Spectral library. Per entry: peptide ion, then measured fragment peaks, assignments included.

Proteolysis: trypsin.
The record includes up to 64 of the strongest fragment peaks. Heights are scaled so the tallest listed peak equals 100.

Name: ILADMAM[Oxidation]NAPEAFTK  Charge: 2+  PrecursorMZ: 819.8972
110.07,7 120.08,18[imm(F)] 129.10,43[y1-H2O] 130.09,13[y1-NH3]
136.08,25 144.08,7 147.11,34[y1] 171.09,13
183.11,15 185.13,7[internal LA] 186.09,16[internal NA] 199.18,87[a2]
200.14,50 201.12,15 211.11,13 219.08,7[internal AM[Oxidation]]
227.18,82[b2] 228.13,77 229.12,8 244.09,8
248.16,32[y2] 261.16,8 298.14,12[internal APE] 298.21,15[b3]
300.16,23[internal LAD] 318.11,22[internal ADM] 325.15,13 327.17,14
342.18,33 343.16,8 389.15,8[internal ADMA] 395.23,23[y3]
413.21,17 413.24,15[b4] 431.19,14[internal LADM] 445.21,8[internal PEAF]
461.27,12 466.27,14[y4] 502.23,17 613.28,21
647.33,12 692.36,100[y6] 755.40,8 763.40,34[y7]
778.37,12 877.44,33[y8] 878.43,7 892.46,17
894.40,8 960.48,22[y9-CH4SO] 991.53,7 1024.47,27[y9]
1031.52,23[y10-CH4SO] 1095.51,34[y10] 1127.50,7 1128.50,18
1224.56,30 1225.56,90 1277.58,16[y12-CH4SO] 1296.59,21
1341.58,21[y12] 1348.61,22[y13-CH4SO] 1410.63,7 1412.62,25[y13]
Confidence: 0.99